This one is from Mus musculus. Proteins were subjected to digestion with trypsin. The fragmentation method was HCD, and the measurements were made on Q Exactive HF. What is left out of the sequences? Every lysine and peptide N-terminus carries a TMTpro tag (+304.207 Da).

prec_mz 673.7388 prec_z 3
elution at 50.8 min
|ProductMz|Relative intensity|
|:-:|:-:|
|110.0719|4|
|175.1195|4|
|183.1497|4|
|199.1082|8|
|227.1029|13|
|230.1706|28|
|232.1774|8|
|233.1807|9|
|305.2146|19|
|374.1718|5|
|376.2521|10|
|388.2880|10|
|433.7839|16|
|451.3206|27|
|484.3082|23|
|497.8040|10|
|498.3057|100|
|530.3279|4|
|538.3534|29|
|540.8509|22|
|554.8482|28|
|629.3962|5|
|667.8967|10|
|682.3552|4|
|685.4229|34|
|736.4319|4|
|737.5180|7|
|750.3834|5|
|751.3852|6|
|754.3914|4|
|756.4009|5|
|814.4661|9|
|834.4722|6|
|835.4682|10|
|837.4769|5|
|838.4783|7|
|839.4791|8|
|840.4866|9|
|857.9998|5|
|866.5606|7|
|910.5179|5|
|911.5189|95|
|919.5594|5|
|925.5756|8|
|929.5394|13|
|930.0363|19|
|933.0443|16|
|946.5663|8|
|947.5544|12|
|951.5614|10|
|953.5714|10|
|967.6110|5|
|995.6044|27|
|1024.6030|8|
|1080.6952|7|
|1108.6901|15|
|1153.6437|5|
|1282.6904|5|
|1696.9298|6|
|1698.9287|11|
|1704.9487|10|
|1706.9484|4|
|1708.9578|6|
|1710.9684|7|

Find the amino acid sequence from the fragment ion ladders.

Precursor at m/z 673.7388 and 3+, hence neutral mass 2018.195 Da.

y ladder, starting at 19.018 for water plus a proton, read from the C-terminus:
y1 451.3206: +432.3028 = K(+304.21)
y2 538.3534: +87.0328 = S
y3 685.4229: +147.0695 = F
y4 814.4661: +129.0432 = E
y5 911.5189: +97.0528 = P
y6 1024.6030: +113.0841 = L/I
y7 1153.6437: +129.0407 = E
y8 1282.6904: +129.0467 = E
Last y -> MH+ (whole peptide): 736.51 = K(+304.21) with the terminal +304.21

Stepping through the b ions from the N-terminus, beginning from a proton (1.007):
b1 737.5180: +736.5107 = K(+304.21) with the terminal +304.21
b2 866.5606: +129.0426 = E
b3 995.6044: +129.0438 = E
b4 1108.6901: +113.0857 = L/I

KEEIPEFSK, calculated mass 2018.187 Da, is the peptide that was matched. These steps cannot tell L from I.

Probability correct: 0.99
Fragment assignments:
internal PE-CO: 199.1082
internal PE: 227.1029
cleaved tag: 305.2146
internal PEF: 374.1718
b2^2+: 433.7839
y1: 451.3206
b3^2+: 498.3057
y2: 538.3534
b4^2+: 554.8482
b6^2+: 667.8967
y3: 685.4229
b1: 737.5180
y4: 814.4661
b2: 866.5606
y5: 911.5189
a3: 967.6110
b3: 995.6044
y6: 1024.6030
a4: 1080.6952
b4: 1108.6901
y7: 1153.6437
y8: 1282.6904